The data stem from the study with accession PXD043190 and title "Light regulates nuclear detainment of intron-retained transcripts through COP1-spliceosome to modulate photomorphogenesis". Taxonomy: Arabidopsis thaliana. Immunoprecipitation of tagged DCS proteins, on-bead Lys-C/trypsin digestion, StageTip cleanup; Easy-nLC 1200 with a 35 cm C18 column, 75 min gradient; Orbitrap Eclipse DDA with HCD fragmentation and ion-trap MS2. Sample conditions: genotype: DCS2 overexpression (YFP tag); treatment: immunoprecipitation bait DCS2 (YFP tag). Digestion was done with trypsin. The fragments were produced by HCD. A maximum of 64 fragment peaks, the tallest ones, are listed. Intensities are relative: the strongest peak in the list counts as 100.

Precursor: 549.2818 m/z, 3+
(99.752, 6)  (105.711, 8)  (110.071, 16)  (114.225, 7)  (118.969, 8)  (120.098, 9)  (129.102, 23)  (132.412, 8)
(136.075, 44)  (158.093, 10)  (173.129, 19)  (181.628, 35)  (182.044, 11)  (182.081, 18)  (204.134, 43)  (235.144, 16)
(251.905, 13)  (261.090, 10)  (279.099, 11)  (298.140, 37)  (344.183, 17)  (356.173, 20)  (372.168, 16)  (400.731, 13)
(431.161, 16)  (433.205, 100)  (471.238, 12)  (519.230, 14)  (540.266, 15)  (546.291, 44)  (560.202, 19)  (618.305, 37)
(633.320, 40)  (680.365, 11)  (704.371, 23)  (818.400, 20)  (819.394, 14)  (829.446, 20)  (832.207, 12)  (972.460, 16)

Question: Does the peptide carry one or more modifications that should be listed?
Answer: Modifications to report: none.

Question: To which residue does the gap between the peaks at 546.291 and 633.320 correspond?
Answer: Gap of 87.029 observed, consistent with residue mass 87.032 for serine (S).

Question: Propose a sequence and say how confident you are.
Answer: VYAHFPINASIGGDGK (0.99)

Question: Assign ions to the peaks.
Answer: Imm-H 110.071; y1-H2O 129.102; Imm-Y 136.075; y2 204.134; a2 235.144; internal AHF 356.173; internal YAH 372.168; y5 433.205; b4 471.238; y6 546.291; b5 618.305; y7 633.320; y9 818.400